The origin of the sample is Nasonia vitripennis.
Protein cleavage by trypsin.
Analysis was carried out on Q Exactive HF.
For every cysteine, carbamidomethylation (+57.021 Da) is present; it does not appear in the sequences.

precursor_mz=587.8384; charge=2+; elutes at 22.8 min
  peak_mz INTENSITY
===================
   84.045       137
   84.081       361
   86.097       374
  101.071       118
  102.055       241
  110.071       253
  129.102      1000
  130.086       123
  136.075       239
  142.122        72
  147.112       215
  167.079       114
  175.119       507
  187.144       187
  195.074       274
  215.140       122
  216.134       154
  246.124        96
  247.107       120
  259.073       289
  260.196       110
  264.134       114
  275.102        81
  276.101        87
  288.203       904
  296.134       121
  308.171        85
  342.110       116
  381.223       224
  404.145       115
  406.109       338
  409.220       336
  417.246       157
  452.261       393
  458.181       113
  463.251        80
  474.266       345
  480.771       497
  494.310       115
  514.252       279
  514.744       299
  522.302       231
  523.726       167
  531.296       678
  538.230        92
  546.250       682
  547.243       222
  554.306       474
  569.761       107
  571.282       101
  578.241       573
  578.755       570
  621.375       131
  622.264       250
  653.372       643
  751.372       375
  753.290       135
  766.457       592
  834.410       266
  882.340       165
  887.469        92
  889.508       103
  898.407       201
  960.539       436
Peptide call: ITGHLVHELR
ID confidence: very high
Theoretical neutral mass: 1173.6618 Da; Intensity explained: 46%; Bond coverage: 9 of 9; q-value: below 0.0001; Source protein: Uncharacterized protein (100115937, A0A7M7GG25); Protein positions: 363-372; Residues the ladder does not order: none
Peak identities:
mz,ion
288.203,y2
531.296,y9 2+
653.372,y5
766.457,y6
175.119,y1
480.771,y8 2+
554.306,y4
960.539,y8
452.261,y7 2+
86.097,immonium L/I
409.220,b4
110.071,immonium H
102.055,immonium E
522.302,b5
381.223,a4
187.144,a2
417.246,y3
84.045,immonium E-H2O
621.375,b6
215.140,b2
296.134,int(TGH)
494.310,a5
887.469,b8
308.171,int(GHL)